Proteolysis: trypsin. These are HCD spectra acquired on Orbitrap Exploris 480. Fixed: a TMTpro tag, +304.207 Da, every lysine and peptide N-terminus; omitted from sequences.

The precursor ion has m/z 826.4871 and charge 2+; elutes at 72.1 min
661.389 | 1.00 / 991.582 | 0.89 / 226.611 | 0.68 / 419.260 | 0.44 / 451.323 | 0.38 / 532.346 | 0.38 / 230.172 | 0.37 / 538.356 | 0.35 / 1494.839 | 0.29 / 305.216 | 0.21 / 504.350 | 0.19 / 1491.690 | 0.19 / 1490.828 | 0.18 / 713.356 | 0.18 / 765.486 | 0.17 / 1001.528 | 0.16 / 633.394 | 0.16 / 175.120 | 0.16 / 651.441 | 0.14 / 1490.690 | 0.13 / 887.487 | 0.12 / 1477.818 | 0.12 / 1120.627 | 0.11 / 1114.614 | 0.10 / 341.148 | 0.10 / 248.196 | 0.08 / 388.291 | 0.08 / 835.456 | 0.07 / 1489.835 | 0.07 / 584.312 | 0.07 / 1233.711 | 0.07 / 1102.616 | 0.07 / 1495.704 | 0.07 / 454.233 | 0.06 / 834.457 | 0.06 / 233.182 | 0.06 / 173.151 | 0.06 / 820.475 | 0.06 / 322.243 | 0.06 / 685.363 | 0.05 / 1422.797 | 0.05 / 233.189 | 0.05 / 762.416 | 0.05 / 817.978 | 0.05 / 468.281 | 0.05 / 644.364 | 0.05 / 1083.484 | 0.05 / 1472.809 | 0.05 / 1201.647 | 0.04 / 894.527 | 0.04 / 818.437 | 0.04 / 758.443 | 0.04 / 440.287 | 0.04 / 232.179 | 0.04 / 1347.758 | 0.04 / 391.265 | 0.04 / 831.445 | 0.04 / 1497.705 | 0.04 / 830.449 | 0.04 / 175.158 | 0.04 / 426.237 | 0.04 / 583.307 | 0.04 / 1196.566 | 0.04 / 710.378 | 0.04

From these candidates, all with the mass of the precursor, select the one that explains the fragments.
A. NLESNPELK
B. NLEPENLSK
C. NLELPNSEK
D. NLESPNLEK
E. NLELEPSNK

Choose B, NLEPENLSK. Matching the b and y ions to the spectrum gives 8 for A, 16 for B, 8 for C, 8 for D and 8 for E.

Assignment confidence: confident, 99%
Peak assignments: 451.323 y1 | 538.356 y2 | 651.441 y3 | 765.486 y4 | 894.527 y5 | 991.582 y6 | 1120.627 y7 | 1233.711 y8 | 419.260 b1 | 532.346 b2 | 661.389 b3 | 758.443 b4 | 887.487 b5 | 1001.528 b6 | 1114.614 b7 | 1201.647 b8 | 1102.616 y7-18 | 644.364 b3-17 | 391.265 a1 | 504.350 a2 | 633.394 a3 | 817.978 precursor-17^2 | 341.148 int. PEN | 454.233 int. PENL | 305.216 cleaved tag